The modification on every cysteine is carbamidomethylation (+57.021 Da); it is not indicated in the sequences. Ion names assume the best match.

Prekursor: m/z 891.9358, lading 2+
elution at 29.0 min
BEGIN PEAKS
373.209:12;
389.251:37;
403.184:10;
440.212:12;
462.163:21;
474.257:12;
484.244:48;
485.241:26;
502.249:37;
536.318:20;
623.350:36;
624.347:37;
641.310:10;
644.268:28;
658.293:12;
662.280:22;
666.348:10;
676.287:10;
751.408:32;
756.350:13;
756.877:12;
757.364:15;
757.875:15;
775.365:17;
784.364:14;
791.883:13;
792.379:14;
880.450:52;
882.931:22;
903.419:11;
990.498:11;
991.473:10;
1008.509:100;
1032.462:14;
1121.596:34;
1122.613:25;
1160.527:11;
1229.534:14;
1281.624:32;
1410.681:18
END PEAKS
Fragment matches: [(389.251, "y3 +TIR"), (536.318, "y4 +F"), (623.350, "y5 +S"), (751.408, "y6 +Q"), (880.450, "y7 +E"), (1008.509, "y8 +Q"), (1121.596, "y9 +I"), (1281.624, "y10 +C"), (641.310, "y10^2"), (1410.681, "y11 +E"), (756.350, "y12^2 +T"), (791.883, "y13^2 +A"), (373.209, "b4"), (502.249, "b5 +E"), (662.280, "b6 +C"), (775.365, "b7 +I"), (903.419, "b8 +Q"), (1032.462, "b9 +E"), (1160.527, "b10 +Q"), (990.498, "y8-18"), (991.473, "y8-17"), (484.244, "b5-18"), (644.268, "b6-18"), (757.364, "b7-18"), (1229.534, "b11-18"), (474.257, "a5"), (882.931, "parent-18^2"), (403.184, "int TATE"), (462.163, "int ATEC"), (792.379, "y13^2+i")]
Proposed peptide: VTATECIQEQSFTIR, 0.99
Error: -2.7 ppm
Precursor neutral mass: 1781.857 Da
Stretches of unproven order: V1-T2, T13-R15

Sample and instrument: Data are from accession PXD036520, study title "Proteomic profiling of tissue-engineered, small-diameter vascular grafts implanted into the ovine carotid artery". Sample species: Ovis aries. Digest: trypsin. Source instrument: timsTOF Pro.